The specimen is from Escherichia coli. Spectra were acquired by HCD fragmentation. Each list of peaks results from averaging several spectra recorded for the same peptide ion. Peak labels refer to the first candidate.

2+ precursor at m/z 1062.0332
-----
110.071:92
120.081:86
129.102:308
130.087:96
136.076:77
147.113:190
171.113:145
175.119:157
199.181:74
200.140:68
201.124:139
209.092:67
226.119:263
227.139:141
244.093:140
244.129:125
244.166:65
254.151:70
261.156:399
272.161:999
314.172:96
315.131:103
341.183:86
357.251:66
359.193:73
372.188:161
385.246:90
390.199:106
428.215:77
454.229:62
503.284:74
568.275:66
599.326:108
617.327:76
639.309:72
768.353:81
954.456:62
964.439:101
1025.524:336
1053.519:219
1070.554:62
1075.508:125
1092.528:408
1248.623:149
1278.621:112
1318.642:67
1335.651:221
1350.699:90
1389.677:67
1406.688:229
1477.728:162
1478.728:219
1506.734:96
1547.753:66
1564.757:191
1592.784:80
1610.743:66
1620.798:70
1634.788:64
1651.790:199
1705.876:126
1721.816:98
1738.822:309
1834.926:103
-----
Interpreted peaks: y1 +K = 147.113; y2 +N = 261.156; y3 +E = 390.199; y4 +L = 503.284; y5 +N = 617.327; y6 +E[Cation:Na] = 768.353; y9 +PQV = 1092.528; y11 +GV = 1248.623; y12 +S = 1335.651; y13 +A = 1406.688; y14 +A = 1477.728; y15 +S = 1564.757; y16 +S = 1651.790; y17 +S = 1738.822; b3 +TGL = 272.161; b4 +L = 385.246; b16 = 1506.734; b17 +N = 1620.798; y1-H2O = 129.102; y1-NH3 = 130.087; y2-NH3 = 244.129; y3-H2O = 372.188; y9-NH3 = 1075.508; b3-H2O = 254.151; a3 = 244.166; a4 = 357.251; a17 = 1592.784; parent-NH3++ = 1053.519; int. GL = 171.113; int. LS = 201.124; int. PQ = 226.119; int. EN = 244.093; int. SGVP = 341.183; y14 13C = 1478.728
Peptide candidates:
- TGLLSSSAASGVPQVENLENK with a sodium ion in place of a proton (+21.982 Da); the site is not settled, very high
Organism: Escherichia coli